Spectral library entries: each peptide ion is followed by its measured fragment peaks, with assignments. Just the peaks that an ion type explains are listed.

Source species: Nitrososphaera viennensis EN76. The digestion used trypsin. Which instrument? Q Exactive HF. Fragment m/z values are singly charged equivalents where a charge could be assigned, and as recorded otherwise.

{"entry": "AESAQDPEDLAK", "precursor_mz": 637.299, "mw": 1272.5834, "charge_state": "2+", "ms2": [[88.040,5,"D immonium"],[101.071,14,"Q immonium"],[102.055,14,"E immonium"],[129.102,28,"y1-H2O"],[130.086,6,"y1-NH3"],[147.113,18,"y1"],[173.092,49,"a2"],[201.087,46,"b2"],[201.123,4,"y2-NH3"],[218.150,10,"y2"],[270.108,22,"b3-H2O"],[287.134,10,"internal SAQ"],[288.119,14,"b3"],[331.233,7,"y3"],[336.681,5,"y6 2+"],[341.145,11,"b4-H2O"],[342.128,11,"internal DPE"],[402.161,7,"internal SAQD"],[446.260,8,"y4"],[455.213,4,"internal PEDL"],[457.154,6,"internal DPED"],[526.252,5,"internal PEDLA"],[672.354,100,"y6"],[787.382,42,"y7"],[897.431,11,"y8-H2O"],[898.415,22,"y8-NH3"],[915.442,22,"y8"],[986.480,16,"y9"],[1073.510,34,"y10"]]}
Estimated confidence: confident